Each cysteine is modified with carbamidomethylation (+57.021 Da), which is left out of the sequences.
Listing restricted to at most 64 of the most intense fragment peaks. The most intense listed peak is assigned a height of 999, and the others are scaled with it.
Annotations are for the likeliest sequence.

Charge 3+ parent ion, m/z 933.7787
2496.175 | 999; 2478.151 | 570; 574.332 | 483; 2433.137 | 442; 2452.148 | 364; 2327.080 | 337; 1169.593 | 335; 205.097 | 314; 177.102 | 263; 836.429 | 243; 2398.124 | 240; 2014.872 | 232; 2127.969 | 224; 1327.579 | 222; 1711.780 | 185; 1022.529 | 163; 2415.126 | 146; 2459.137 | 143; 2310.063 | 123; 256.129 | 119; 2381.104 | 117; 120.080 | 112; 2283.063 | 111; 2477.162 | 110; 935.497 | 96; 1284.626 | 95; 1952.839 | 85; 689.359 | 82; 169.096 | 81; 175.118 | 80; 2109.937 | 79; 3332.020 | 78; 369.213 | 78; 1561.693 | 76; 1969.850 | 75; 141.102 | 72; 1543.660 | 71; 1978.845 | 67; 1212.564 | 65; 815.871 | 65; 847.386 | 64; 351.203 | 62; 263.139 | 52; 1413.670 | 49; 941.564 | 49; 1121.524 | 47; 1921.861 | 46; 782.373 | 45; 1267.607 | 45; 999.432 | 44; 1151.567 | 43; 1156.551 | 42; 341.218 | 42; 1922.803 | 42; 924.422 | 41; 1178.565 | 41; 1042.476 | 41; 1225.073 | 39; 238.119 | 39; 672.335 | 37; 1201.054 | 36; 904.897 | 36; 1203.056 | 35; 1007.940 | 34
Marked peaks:
175.118,y1
574.332,y5
689.359,y6
836.429,y7
935.497,y8
1022.529,y9
1169.593,y10
1284.626,y11
1413.670,y12
2014.872,y17
1007.940,y17++
2127.969,y18
2496.175,y22
205.097,b2
672.335,y6-NH3
1267.607,y11-NH3
904.897,y15-H2O++
999.432,y17-NH3++
2109.937,y18-H2O
2310.063,y20-H2O
2381.104,y21-H2O
2478.151,y22-H2O
177.102,a2
141.102,internal-PA-CO
169.096,internal-PA
238.119,internal-PAS-H2O
256.129,internal-PAS
369.213,internal-PASL
120.080,F immonium
Likeliest peptide: GFVPASLISTDFIEDFSVFDGQTIR with a calcium ion in place of two protons (+37.947 Da); the site is not settled
Conf.: probable
Runners-up: none
Organism: Staphylococcus aureus
Measured neutral mass: 2798.314 Da

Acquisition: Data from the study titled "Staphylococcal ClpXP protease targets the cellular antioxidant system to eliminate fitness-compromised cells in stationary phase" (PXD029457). organism=Staphylococcus aureus. 100 µg protein reduced (DTT), alkylated (iodoacetamide), trypsin digested, C18 cleaned; 500 ng on 50 cm PepMap C18 nanoLC, 155 min gradient; Orbitrap Fusion Lumos DDA, HCD, MS1 120k, MS2 30k. Enzyme used for proteolysis: trypsin. Run on Orbitrap Fusion Lumos.